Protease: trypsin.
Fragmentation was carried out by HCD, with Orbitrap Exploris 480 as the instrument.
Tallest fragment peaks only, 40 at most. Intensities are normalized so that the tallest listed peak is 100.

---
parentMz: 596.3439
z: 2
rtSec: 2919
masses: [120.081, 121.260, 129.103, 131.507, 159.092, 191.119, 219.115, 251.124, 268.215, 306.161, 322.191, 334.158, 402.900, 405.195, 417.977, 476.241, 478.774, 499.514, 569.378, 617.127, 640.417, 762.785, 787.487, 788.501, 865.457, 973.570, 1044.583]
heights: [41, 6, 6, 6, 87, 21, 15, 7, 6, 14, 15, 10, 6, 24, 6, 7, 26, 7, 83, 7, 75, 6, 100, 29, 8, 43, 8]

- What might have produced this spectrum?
  FAWFAPLLAR
Est. probability: 99%

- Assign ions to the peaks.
    569.378 y5
  640.417 y6
  787.487 y7
  973.570 y8
  219.115 b2
  405.195 b3
  478.774 y8-NH3++
  191.119 a2
  306.161 int. WF-CO
  334.158 int. WF
  120.081 immonium F
  159.092 immonium W

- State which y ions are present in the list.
  y5, y6, y7 and y8.

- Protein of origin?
  Probable D-serine dehydratase (dsdA, A0A4V0YQQ7, Solidesulfovibrio carbinolicus), residues 46 to 55.

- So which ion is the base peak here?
  The peak at m/z 787.487 comes from y7, that is, the last 7 residues (FAPLLAR), charge 1+.